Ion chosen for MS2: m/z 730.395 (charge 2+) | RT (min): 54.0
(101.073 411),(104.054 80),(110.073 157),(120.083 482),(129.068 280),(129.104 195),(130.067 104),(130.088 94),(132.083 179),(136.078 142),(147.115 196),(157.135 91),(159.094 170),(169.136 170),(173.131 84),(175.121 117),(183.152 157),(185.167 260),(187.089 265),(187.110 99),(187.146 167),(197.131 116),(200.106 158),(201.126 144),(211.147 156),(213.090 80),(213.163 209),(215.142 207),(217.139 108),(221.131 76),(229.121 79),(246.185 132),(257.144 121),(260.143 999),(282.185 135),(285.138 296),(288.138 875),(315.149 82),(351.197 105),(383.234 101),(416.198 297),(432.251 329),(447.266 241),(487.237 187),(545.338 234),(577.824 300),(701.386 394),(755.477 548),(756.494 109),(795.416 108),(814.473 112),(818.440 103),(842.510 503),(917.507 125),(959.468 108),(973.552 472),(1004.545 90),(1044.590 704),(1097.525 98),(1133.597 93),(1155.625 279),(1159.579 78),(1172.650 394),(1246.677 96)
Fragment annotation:
ion	m/z
y1	147.115
y2	246.185
y4	432.251
y5	545.338
y7	755.477
y8	842.510
y9	973.552
y10	1044.590
y11	1172.650
b2	288.138
b3	416.198
b4	487.237
y1-H2O	129.104
y1-NH3	130.088
y11-NH3	1155.625
y11-H2O 2+	577.824
a2	260.143
internal PI-CO	183.152
internal QA	200.106
internal EV-CO	201.126
internal PI	211.147
internal EV	229.121
internal WQ	315.149
imm Q	101.073
imm M	104.054
imm W	159.094
Best candidate: TWQAMSPIIGEVK
Estimated confidence: secure, 99%
Runners-up: none in contention
Modifications: none; Molecular formula: C66H106N16O19S; Bonds covered: 9 of 12; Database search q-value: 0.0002; From protein: MBL fold metallo-hydrolase (RAK27_14340, A0AAW9K7U0); Taxon: Carnobacterium maltaromaticum; Order not fixed by the main ion series: T1-W2, P7-I8, G10-E11

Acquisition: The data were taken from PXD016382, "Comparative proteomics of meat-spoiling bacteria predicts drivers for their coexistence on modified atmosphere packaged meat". Recorded for this sample: material: bacterial cells; medium: meat simulation medium; time: exponential growth phase. Digest: trypsin. For these measurements the instrument was Q Exactive HF-X and fragmentation was done by HCD.